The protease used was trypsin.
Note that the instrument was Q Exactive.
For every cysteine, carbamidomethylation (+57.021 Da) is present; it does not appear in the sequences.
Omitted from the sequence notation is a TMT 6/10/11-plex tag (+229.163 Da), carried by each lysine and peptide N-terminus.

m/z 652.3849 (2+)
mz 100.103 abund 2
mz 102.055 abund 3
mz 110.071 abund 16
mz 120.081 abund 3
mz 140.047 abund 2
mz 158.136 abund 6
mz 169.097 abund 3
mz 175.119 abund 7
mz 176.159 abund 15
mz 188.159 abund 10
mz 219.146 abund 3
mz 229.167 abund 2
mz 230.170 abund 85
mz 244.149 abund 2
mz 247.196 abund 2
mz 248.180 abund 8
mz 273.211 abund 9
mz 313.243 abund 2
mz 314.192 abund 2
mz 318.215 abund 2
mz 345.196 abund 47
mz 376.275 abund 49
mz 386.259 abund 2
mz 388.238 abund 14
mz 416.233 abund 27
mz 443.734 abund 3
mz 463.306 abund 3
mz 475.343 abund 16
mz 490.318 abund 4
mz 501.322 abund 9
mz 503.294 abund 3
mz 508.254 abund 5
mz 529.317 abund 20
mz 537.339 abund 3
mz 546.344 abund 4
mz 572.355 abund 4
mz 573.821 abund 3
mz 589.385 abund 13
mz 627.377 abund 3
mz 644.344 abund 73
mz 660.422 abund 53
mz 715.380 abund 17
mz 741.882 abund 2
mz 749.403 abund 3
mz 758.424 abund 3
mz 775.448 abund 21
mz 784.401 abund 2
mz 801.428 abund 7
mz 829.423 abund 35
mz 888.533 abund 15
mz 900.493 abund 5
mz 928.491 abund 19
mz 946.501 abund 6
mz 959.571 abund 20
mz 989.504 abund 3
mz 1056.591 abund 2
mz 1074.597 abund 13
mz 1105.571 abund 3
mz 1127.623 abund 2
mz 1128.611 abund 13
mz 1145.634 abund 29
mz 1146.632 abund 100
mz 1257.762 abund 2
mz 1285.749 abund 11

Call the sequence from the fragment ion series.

With m/z 652.3849 and charge 2+, the precursor has a neutral mass of 1302.755 Da.

y series (read from the C-terminus; start 19.018, water plus a proton):
y1 376.275: +357.257 = K(+229.16)
y2 475.343: +99.068 = V
y3 589.385: +114.042 = N
y4 660.422: +71.037 = A
y5 775.448: +115.026 = D
y6 888.533: +113.085 = L/I
y7 959.571: +71.038 = A
From the last y ion to the intact peptide (MH+): 344.19 = D with the terminal +229.16

b series, N-terminal end first, starting from the mass of a proton (1.007):
b1 345.196: +344.189 = D with the terminal +229.16
b2 416.233: +71.037 = A
b3 529.317: +113.084 = L/I
b4 644.344: +115.027 = D
b5 715.380: +71.036 = A
b6 829.423: +114.043 = N
b7 928.491: +99.068 = V
What remains between the final b ion and the whole peptide (MH+, less water)? 357.26 = K(+229.16)

Match: DALDANVK, calculated mass 1302.755 Da. The mass differences alone cannot distinguish L from I.

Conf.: 99%
Annotation:
y1 376.275
y2 475.343
y3 589.385
y4 660.422
y5 775.448
y6 888.533
y7 959.571
b1 345.196
b2 416.233
b3 529.317
b4 644.344
b5 715.380
b6 829.423
b7 928.491
y3-NH3 572.355
y5-NH3 758.424
a2 388.238
a3 501.322
a6 801.428
a7 900.493
whole tag 230.170